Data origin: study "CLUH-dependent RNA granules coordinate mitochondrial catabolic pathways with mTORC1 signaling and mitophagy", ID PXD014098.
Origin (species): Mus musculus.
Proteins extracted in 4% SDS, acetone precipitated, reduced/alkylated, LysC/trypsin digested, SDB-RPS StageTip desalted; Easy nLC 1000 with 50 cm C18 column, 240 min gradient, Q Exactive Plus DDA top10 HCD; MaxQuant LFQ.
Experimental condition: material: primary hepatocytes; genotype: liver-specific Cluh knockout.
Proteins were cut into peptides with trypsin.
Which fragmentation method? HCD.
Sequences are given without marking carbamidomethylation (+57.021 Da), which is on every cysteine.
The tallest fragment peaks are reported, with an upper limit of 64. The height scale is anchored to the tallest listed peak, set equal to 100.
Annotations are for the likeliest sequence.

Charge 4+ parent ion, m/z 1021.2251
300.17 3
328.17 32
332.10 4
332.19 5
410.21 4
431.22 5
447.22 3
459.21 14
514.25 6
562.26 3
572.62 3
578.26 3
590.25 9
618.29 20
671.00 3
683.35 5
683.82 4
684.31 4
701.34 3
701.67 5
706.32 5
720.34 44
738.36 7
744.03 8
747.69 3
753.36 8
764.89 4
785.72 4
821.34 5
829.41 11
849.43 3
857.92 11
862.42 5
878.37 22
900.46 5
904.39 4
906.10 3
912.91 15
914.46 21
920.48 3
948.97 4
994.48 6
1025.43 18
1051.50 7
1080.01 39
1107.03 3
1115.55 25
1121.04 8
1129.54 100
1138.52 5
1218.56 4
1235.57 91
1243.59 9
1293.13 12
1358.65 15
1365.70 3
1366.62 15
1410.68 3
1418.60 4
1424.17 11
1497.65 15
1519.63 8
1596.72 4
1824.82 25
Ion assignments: 332.19 = y3 +NAK, 447.22 = y4 +D, 578.26 = y5 +M, 706.32 = y6 +Q, 821.34 = y7 +D, 878.37 = y8 +G, 1025.43 = y9 +F, 1138.52 = y10 +L, 1235.57 = y11 +P, 618.29 = y11++, 1366.62 = y12 +M, 1497.65 = y13 +M, 1596.72 = y14 +V, 1824.82 = y16 +PM, 912.91 = y16++, 1365.70 = b13, 683.35 = b13++, 764.89 = b14++ +Y, 829.41 = b15++ +E, 857.92 = b16++ +G, 914.46 = b17++ +I, 994.48 = b18++ +C, 1051.50 = b19++ +N, 701.34 = b19+++, 1080.01 = b20++ +G, 720.34 = b20+++, 1129.54 = b21++ +V, 753.36 = b21+++, 785.72 = b22+++ +P, 1243.59 = b23++ +M, 1293.13 = b24++ +V, 862.42 = b24+++, 1358.65 = b25++ +M, 906.10 = b25+++, 1424.17 = b26++ +M, 904.39 = y16-NH3++, 1121.04 = b21-NH3++, 328.17 = internal VPM, 332.10 = internal CNG, 459.21 = internal PMVM, 590.25 = internal PMVMM, 701.67 = b19+++ 13C
Candidate: TRAFITHSGSHGIYEGICNGVPMVMMPLFGDQMDNAK
Probability correct: 99%
Theoretical neutral mass: 4080.8777 Da
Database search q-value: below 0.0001
Observed mass: 4080.871 Da
Order not fixed by the main ion series: T1-I13, N35-K37